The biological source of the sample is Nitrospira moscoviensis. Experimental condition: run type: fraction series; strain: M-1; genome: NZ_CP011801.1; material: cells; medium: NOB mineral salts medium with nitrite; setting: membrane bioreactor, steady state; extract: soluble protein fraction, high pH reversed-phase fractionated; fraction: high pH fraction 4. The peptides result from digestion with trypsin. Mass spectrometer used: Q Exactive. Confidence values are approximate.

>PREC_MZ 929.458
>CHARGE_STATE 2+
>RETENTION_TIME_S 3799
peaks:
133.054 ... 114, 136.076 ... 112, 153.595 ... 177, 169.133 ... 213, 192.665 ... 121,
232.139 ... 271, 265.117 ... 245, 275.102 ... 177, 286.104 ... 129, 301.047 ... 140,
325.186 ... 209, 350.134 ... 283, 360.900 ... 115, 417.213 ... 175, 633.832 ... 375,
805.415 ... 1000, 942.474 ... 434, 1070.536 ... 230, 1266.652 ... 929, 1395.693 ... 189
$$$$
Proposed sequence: EYGLEPVQHPSFLEGR
Certainty: 0.90
Alternative assignments: none
PTMs: none
Molecular formula: C84H124N22O26
Explained intensity: 79%
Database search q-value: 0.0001
Taxon: Nitrospira moscoviensis
Stretches of unproven order: E1-G3, P6-V7, P10-E14, G15-R16
Assignments: 136.076 immonium Y; 232.139 y2; 265.117 a2; 275.102 b2-H2O; 325.186 int PVQ; 350.134 b3; 633.832 y11^2+; 805.415 y7; 942.474 y8; 1070.536 y9; 1266.652 y11; 1395.693 y12